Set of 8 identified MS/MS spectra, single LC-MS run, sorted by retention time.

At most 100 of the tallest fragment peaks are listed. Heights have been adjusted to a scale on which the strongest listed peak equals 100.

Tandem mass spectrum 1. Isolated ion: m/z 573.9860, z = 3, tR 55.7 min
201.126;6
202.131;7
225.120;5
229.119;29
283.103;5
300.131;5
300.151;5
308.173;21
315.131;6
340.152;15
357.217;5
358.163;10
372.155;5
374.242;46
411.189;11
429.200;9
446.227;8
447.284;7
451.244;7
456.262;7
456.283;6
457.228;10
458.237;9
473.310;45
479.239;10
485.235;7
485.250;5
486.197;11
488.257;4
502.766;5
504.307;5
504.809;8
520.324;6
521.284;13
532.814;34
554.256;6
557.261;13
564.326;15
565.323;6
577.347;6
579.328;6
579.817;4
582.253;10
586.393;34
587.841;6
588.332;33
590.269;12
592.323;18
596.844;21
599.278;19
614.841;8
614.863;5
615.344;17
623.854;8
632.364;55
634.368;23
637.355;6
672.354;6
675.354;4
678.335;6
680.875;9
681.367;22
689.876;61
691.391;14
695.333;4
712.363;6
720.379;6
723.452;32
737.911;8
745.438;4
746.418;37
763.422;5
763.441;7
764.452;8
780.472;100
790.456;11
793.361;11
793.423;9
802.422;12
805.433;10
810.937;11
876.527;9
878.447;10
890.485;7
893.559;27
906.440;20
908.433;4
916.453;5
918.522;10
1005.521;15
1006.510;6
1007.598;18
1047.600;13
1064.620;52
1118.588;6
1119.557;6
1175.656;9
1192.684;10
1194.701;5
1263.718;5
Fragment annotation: 374.242 = y3 +NIK | 473.310 = y4 +V | 586.393 = y5 +I | 723.452 = y6 +H | 780.472 = y7 +G | 893.559 = y8 +L | 447.284 = y8^2+ | 1007.598 = y9 +N | 504.307 = y9^2+ | 1064.620 = y10 +G | 532.814 = y10^2+ | 1192.684 = y11 +Q | 596.844 = y11^2+ | 1263.718 = y12 +A | 632.364 = y12^2+ | 689.876 = y13^2+ +D | 746.418 = y14^2+ +I | 810.937 = y15^2+ +E | 229.119 = b2 +VE | 457.228 = b4 +ID | 357.217 = y3-NH3 | 456.283 = y4-NH3 | 763.441 = y7-NH3 | 876.527 = y8-NH3 | 1047.600 = y10-NH3 | 1175.656 = y11-NH3 | 588.332 = y11-NH3^2+ | 623.854 = y12-NH3^2+ | 680.875 = y13-H2O^2+ | 681.367 = y13-NH3^2+ | 737.911 = y14-NH3^2+ | 802.422 = y15-NH3^2+ | 695.333 = b7-H2O | 201.126 = a2 | 300.131 = internal QGN | 308.173 = internal LGH | 315.131 = internal DAQ | 340.152 = internal EID-H2O | 358.163 = internal EID | 372.155 = internal DAQG | 429.200 = internal EIDA
Putative peptide: VEIDAQGNLGHIVNIK - 0.99
Mods: none | Calculated monoisotopic mass: 1718.9315 Da | Bonds covered: 13 of 15 | Neutral mass: 1718.936 Da | Order not shown by the fragments: N14-K16

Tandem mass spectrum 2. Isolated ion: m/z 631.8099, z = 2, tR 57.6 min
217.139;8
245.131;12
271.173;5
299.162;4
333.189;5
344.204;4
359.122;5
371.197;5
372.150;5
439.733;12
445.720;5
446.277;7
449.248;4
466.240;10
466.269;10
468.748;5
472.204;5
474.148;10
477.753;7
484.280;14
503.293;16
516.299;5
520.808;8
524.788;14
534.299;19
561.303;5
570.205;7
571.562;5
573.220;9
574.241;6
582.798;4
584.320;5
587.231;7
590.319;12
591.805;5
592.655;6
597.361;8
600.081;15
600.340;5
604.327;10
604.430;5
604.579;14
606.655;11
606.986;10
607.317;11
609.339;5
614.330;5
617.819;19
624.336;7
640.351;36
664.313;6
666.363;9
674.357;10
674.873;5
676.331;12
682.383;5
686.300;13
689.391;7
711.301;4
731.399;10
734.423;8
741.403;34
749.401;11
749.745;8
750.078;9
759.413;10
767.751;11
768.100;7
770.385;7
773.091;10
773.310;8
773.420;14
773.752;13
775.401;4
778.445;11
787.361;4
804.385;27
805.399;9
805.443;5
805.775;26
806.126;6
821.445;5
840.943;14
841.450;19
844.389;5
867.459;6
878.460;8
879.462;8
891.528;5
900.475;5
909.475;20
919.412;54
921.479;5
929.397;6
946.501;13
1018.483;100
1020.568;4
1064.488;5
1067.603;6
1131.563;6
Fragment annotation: 333.189 = y2 +WK | 561.303 = y4 +EV | 676.331 = y5 +D | 804.385 = y6 +Q | 919.412 = y7 +D | 1018.483 = y8 +V | 1131.563 = y9 +I | 245.131 = b2 +MI | 344.204 = b3 +V | 787.361 = y6-NH3 | 217.139 = a2 | 472.204 = internal QDEV
Putative peptide: MIVDQDEVWK - 0.99
Mods: none | Calculated monoisotopic mass: 1261.6013 Da | Bonds covered: 7 of 9 | Neutral mass: 1261.605 Da | Order not shown by the fragments: E7-V8, W9-K10

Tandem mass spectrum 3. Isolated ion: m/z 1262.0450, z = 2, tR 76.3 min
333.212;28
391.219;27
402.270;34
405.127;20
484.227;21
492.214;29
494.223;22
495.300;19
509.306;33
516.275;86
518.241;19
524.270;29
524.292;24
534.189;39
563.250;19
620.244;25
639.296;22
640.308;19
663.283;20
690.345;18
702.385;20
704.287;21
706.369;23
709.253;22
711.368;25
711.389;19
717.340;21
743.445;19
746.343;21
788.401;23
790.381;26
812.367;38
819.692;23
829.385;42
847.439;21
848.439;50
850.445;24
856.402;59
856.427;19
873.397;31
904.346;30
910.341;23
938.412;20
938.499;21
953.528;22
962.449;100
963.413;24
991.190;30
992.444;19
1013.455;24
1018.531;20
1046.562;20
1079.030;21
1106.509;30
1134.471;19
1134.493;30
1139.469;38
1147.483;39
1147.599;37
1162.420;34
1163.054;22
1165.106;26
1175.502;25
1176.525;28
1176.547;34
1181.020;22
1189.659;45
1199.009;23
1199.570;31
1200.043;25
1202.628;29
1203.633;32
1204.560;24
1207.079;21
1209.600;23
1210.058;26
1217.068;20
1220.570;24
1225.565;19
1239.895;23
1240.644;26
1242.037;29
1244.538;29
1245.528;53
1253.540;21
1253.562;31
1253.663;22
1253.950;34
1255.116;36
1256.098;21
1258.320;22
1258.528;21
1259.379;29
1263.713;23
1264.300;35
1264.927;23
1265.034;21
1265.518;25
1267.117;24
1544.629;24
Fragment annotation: 524.270 = y4 | 639.296 = y5 +D | 873.397 = y7 +FS | 492.214 = b4 | 847.439 = b7 +ELL | 962.449 = b8 +D | 1544.629 = y12-NH3 | 1253.540 = p-NH3^2+
Putative peptide: GDRYELLDWNC[Carbamidomethyl]NNFSDEFTK - 0.90
Mods: carbamidomethylation on C11 | Calculated monoisotopic mass: 2522.0809 Da | Bonds covered: 6 of 19 | Neutral mass: 2522.075 Da | Order not shown by the fragments: G1-Y4, E5-L7, W9-N13, F14-S15, E17-K20

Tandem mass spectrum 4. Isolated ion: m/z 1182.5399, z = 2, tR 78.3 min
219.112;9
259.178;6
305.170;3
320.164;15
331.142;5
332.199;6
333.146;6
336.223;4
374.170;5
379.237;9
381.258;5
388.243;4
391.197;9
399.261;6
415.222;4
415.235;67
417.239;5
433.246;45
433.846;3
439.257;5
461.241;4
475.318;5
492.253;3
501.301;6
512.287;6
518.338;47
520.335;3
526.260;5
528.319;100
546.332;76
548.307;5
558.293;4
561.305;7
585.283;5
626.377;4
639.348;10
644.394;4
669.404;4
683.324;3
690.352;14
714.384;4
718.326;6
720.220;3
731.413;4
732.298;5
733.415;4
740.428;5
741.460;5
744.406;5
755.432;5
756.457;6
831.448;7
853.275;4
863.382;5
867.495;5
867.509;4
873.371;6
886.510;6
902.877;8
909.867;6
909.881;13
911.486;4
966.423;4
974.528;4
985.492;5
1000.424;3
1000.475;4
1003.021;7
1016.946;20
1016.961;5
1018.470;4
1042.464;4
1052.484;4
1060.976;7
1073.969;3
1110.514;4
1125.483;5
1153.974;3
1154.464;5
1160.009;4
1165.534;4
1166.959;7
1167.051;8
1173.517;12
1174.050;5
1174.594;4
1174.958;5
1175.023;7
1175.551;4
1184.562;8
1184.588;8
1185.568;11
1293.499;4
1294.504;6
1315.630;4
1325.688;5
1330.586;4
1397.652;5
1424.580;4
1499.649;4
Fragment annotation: 391.197 = y3 +SER | 561.305 = y5 +GI | 690.352 = y6 +E | 1293.499 = y11 | 909.881 = y16^2+ | 966.423 = y17^2+ +I | 1016.946 = y18^2+ +T | 219.112 = b2 +FA | 332.199 = b3 +I | 433.246 = b4 +T | 546.332 = b5 +I | 756.457 = b7 +PI | 1315.630 = b12 | 374.170 = y3-NH3 | 415.235 = b4-H2O | 528.319 = b5-H2O | 867.495 = b8-H2O | 518.338 = a5 | 1173.517 = p-H2O^2+ | 1174.050 = p-NH3^2+ | 399.261 = internal AITI | 1294.504 = y11 isotope
Putative peptide: FAITIPIEGEEDEDDEGISER - 0.99
Mods: none | Calculated monoisotopic mass: 2363.0652 Da | Bonds covered: 10 of 20 | Neutral mass: 2363.065 Da | Order not shown by the fragments: F1-A2, P6-I7, E8-E10, E11-D12, E13-D15, G17-I18, S19-R21

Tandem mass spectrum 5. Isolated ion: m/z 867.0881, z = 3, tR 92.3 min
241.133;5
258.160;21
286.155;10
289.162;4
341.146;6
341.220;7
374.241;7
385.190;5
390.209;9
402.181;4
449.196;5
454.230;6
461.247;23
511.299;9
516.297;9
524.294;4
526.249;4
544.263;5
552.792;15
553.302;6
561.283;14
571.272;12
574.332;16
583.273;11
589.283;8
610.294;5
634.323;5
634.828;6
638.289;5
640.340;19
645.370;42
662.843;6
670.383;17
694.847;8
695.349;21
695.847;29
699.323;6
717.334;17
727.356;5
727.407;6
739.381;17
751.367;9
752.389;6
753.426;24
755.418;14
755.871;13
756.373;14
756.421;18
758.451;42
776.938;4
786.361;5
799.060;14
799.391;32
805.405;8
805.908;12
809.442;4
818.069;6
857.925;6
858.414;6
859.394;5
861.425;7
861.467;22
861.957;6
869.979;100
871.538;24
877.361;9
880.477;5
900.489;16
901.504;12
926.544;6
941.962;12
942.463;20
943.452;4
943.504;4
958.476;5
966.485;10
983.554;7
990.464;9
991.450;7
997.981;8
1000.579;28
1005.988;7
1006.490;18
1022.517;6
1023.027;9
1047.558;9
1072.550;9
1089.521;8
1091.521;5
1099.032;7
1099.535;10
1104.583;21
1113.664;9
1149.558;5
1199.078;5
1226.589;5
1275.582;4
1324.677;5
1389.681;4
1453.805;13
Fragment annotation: 374.241 = y3 +QVK | 511.299 = y4 +H | 640.340 = y5 +E | 753.426 = y6 +I | 900.489 = y7 +F | 1047.558 = y8 +F | 524.294 = y8^2+ | 1104.583 = y9 +G | 552.792 = y9^2+ | 634.323 = y10^2+ +Y | 1324.677 = y11 +G | 662.843 = y11^2+ | 727.356 = y12^2+ +E | 755.871 = y13^2+ +G | 805.405 = y14^2+ +V | 861.957 = y15^2+ +I | 941.962 = y16^2+ +C[Carbamidomethyl] | 1005.988 = y17^2+ +Q | 1099.032 = y18^2+ +W | 1149.558 = y19^2+ +T | 799.060 = y20^3+ +P | 1226.589 = y21^2+ +G | 818.069 = y21^3+ | 589.283 = b5 | 717.334 = b6 +Q | 877.361 = b7 +C[Carbamidomethyl] | 990.464 = b8 +I | 1089.521 = b9 +V | 1275.582 = b11 +GE | 385.190 = b4-H2O | 571.272 = b5-H2O | 699.323 = b6-H2O | 561.283 = a5 | 861.425 = p-NH3^3+ | 402.181 = internal QC[Carbamidomethyl]I | 786.361 = internal PTWQC[Carbamidomethyl]I | 634.828 = y10^2+ isotope | 756.373 = y13^2+ isotope | 799.391 = y20^3+ isotope | 805.908 = y14^2+ isotope | 942.463 = y16^2+ isotope | 1099.535 = y18^2+ isotope
Putative peptide: FGPTWQC[Carbamidomethyl]IVGEGYGFFIEHQVK - 0.99
Mods: carbamidomethylation on C7 | Calculated monoisotopic mass: 2598.2366 Da | Bonds covered: 19 of 21 | Neutral mass: 2598.242 Da | Order not shown by the fragments: Q20-K22

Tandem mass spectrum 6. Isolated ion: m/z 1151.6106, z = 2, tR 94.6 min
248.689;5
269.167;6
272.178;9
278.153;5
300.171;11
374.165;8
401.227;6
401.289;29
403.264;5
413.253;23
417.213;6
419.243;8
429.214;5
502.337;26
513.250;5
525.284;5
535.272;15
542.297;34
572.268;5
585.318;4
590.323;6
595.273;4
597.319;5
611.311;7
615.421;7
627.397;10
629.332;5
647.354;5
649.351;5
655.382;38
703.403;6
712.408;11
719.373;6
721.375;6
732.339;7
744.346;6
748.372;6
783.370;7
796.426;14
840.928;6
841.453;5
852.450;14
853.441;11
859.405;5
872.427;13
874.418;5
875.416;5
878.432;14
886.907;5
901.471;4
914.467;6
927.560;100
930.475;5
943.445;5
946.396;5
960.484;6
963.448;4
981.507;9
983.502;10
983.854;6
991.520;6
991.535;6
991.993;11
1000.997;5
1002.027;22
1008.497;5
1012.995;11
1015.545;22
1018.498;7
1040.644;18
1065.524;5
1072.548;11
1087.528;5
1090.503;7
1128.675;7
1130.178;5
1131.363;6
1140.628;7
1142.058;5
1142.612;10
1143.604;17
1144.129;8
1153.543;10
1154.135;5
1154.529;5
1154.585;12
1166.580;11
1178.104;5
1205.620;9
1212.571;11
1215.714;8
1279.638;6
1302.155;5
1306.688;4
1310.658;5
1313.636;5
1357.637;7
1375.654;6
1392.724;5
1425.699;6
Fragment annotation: 401.289 = y3 +LLR | 502.337 = y4 +T | 615.421 = y5 +L | 927.560 = y8 +PTN | 1040.644 = y9 +L | 1002.027 = y18^2+ | 300.171 = b2 +WL | 413.253 = b3 +I | 542.297 = b4 +E | 655.382 = b5 +L | 712.408 = b6 +G | 872.427 = b7 +C[Carbamidomethyl] | 1375.654 = b12 | 1357.637 = b12-H2O | 272.178 = a2 | 1142.612 = p-H2O^2+
Putative peptide: WLIELGC[Carbamidomethyl]SESSLPTNLTLLR - 0.99
Mods: carbamidomethylation on C7 | Calculated monoisotopic mass: 2301.2039 Da | Bonds covered: 11 of 19 | Neutral mass: 2301.207 Da | Order not shown by the fragments: W1-L2, S8-S11, P13-N15, L18-R20

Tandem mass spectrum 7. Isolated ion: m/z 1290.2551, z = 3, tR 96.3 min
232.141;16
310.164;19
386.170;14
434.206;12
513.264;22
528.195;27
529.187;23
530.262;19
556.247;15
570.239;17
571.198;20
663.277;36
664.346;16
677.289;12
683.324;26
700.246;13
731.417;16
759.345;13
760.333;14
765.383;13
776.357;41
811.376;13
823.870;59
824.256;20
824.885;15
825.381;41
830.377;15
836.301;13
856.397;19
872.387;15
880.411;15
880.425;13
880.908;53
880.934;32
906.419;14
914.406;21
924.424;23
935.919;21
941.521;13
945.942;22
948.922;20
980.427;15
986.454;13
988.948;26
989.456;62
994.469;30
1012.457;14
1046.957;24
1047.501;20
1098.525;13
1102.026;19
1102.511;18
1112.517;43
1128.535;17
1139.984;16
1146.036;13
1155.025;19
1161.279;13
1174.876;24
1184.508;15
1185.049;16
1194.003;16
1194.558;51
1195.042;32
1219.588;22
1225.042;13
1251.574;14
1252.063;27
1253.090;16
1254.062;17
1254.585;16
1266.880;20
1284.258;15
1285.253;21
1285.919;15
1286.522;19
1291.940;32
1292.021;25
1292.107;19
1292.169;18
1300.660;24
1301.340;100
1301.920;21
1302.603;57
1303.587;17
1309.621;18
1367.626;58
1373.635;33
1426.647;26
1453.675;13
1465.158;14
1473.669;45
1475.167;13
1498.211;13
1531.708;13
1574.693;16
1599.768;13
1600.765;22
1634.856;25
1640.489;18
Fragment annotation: 232.141 = y2 +GR | 731.417 = y6 | 823.870 = y14^2+ | 880.411 = y15^2+ +L | 1102.026 = y20^2+ | 1251.574 = y23^2+ +DPS | 1473.669 = y27^2+ | 434.206 = b4 | 663.277 = b6 +DN | 776.357 = b7 +L | 994.469 = b9 +FA | 1367.626 = b12 +MEI | 530.262 = y9-NH3^2+ | 1302.603 = y11-NH3 | 935.919 = y16-H2O^2+ | 1185.049 = y22-H2O^2+ | 1465.158 = y27-NH3^2+ | 759.345 = b7-NH3 | 1284.258 = p-H2O^3+ | 571.198 = internal PDDNE | 700.246 = internal PDDNEE
Putative peptide: VNGYDNLFAMEIDPSGGISELPDDNEESELWTVGR - 0.90
Mods: none | Calculated monoisotopic mass: 3867.7421 Da | Bonds covered: 11 of 34 | Neutral mass: 3867.743 Da | Order not shown by the fragments: V1-Y4, D5-N6, M10-I12, D13-S15, G16-E20, P22-E29, L30-V33, G34-R35

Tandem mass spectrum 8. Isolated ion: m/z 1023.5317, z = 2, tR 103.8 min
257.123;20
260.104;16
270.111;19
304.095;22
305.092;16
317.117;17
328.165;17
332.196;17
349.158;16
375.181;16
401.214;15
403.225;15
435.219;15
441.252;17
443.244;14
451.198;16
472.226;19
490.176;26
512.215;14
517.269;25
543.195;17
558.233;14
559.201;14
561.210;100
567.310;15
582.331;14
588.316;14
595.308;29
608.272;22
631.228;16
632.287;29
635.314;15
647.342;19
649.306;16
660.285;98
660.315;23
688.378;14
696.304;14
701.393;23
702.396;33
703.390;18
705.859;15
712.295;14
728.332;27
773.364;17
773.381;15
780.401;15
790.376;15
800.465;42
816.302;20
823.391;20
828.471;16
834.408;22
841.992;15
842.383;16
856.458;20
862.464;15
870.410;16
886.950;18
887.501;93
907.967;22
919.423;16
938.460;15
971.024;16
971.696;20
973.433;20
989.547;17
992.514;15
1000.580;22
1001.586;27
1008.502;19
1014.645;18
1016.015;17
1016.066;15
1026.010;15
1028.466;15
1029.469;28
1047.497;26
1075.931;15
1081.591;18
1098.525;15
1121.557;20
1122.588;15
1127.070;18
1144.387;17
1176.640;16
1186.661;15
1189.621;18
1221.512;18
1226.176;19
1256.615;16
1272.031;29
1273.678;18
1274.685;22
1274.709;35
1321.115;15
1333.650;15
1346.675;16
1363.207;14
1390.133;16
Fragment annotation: 403.225 = y3 +IDR | 517.269 = y4 +N | 588.316 = y5 +A | 701.393 = y6 +L | 800.465 = y7 +V | 887.501 = y8 +S | 1000.580 = y9 +L | 1186.661 = y10 +W | 1273.678 = y11 +S | 304.095 = b3 +DGM | 490.176 = b4 +W | 561.210 = b5 +A | 660.285 = b6 +V | 773.364 = b7 +L | 543.195 = b5-H2O | 842.383 = b8-H2O | 1028.466 = b9-H2O | 632.287 = a6 | 1001.586 = y9 isotope | 1274.685 = y11 isotope
Putative peptide: DGMWAVLSWLSVLANIDR - 0.99
Mods: none | Calculated monoisotopic mass: 2045.0404 Da | Bonds covered: 13 of 17 | Neutral mass: 2045.049 Da | Order not shown by the fragments: D1-M3, I16-R18

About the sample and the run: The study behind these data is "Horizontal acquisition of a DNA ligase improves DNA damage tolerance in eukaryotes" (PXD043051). This one is from Adineta vaga. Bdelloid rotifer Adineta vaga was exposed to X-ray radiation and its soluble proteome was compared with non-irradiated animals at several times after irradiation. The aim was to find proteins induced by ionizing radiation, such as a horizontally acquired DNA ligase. Conditions of this sample: material: whole animal soluble protein extract. Proteins were proteolysed with trypsin. Acquisition was done on timsTOF Pro.